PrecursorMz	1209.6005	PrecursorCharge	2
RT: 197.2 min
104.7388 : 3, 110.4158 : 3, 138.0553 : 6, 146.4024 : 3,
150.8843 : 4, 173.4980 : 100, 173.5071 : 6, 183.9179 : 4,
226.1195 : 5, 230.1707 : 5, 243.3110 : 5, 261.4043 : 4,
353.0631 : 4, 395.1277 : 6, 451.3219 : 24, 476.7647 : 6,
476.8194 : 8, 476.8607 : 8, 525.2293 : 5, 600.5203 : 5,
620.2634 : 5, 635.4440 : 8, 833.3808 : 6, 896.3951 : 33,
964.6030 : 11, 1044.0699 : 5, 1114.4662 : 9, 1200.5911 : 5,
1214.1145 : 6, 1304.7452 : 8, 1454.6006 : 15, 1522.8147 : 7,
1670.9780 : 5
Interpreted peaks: b7+ at 896.3951, y1+ at 451.3219, b12+ at 1454.6006, y6+ at 964.6030, b9+ at 1114.4662, y3+ at 635.4440, y9+ at 1304.7452, y11+ at 1522.8147, prec-H2O++ at 1200.5911, internal PQPDS at 525.2293
Assignment: (ac)-MERPQPDSMPQDLSEALK(tmtpro)
Probability correct: 0.90
Calculated mass: 2417.1891 Da
Precursor error: -1.1 ppm
Backbone bonds with an ion: 5 of 17
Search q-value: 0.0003
From protein: Heme oxygenase 1 (Hmox1, P14901)
Species: Mus musculus
Precursor neutral mass: 2417.186 Da
Residues whose order the peaks leave open: M1-D7, S8-M9, P10-D12, L13-E15, A16-L17

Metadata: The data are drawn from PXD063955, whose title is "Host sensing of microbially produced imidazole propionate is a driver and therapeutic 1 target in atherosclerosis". Biological source: Mus musculus. Protein digestion was performed with trypsin. Which instrument and fragmentation? Orbitrap Fusion and HCD.